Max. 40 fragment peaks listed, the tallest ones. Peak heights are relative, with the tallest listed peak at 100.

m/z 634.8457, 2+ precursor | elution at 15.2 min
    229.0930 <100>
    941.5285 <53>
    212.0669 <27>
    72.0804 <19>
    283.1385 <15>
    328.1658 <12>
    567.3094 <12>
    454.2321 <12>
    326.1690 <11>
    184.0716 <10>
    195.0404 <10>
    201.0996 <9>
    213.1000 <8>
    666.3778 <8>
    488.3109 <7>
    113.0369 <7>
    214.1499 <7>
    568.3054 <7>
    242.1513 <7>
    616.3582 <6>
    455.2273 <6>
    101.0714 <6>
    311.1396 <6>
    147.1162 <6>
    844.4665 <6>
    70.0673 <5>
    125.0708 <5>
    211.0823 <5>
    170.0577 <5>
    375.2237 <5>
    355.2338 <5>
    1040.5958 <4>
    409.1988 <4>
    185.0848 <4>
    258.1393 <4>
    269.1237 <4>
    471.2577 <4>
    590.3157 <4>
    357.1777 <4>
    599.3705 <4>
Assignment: NNVPDIQIVEK 99%
Modified residues: none | Calculated monoisotopic mass: 1267.6772 Da | Precursor error: -0.3 ppm | Taxon: Apis mellifera | Precursor neutral mass: 1267.677 Da | Order taken from the database: D5-I6, V9-E10
Matched peaks:
70.0673 Imm-P
72.0804 Imm-V
101.0714 Imm-Q
147.1162 y1+
201.0996 a2+
211.0823 b2-H2O+
212.0669 b2-NH3+
229.0930 b2+
242.1513 int. IQ
258.1393 y2-H2O+
311.1396 b3-NH3+
326.1690 int. PDI
328.1658 b3+
355.2338 int. IQI
357.1777 int. DIQ
375.2237 y3+
454.2321 int. PDIQ
455.2273 int. PDIQ isotope
471.2577 y8++
488.3109 y4+
567.3094 int. PDIQI
568.3054 int. PDIQI isotope
616.3582 y5+
666.3778 int. PDIQIV
844.4665 y7+
941.5285 y8+
1040.5958 y9+

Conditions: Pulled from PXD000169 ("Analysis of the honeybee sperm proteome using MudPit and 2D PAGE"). The sample is from Apis mellifera. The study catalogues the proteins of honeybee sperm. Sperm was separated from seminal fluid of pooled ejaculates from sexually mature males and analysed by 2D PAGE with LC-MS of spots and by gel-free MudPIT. Sample conditions: material: sperm; time: adult male, 2-3 weeks after emergence; method: MudPIT, strong cation exchange then C18, Agilent QTOF. Protease: trypsin.